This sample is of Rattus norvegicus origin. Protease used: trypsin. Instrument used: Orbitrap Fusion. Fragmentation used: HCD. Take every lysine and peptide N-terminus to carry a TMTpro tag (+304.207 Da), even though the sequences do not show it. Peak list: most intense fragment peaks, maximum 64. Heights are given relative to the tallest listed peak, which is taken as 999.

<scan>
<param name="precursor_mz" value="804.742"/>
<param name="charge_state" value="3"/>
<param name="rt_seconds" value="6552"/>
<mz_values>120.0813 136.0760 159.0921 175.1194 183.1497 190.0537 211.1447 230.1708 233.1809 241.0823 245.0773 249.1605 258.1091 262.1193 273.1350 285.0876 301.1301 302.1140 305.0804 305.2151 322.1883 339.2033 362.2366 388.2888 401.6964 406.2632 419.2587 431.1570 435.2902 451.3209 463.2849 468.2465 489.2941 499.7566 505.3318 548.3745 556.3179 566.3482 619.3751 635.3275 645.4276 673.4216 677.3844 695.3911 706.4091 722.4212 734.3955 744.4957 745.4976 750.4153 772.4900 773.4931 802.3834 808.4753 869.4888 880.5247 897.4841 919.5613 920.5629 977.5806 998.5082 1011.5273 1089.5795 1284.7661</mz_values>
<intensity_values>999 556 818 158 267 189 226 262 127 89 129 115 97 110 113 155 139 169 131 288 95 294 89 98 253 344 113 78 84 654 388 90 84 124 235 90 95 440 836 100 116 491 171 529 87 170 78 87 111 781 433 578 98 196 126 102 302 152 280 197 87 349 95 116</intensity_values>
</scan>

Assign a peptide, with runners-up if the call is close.
TVNMFNWDEYIEDK, probability 0.99

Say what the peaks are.
451.3209 (y1) | 566.3482 (y2) | 695.3911 (y3) | 808.4753 (y4) | 406.2632 (b1) | 505.3318 (b2) | 619.3751 (b3) | 750.4153 (b4) | 897.4841 (b5) | 1011.5273 (b6) | 677.3844 (y3-H2O) | 722.4212 (a4) | 869.4888 (a5) | 245.0773 (internal DE) | 262.1193 (internal FN) | 273.1350 (internal NW-CO) | 301.1301 (internal NW) | 302.1140 (internal WD) | 431.1570 (internal WDE) | 120.0813 (Imm-F) | 136.0760 (Imm-Y) | 159.0921 (Imm-W) | 305.2151 (intact tag)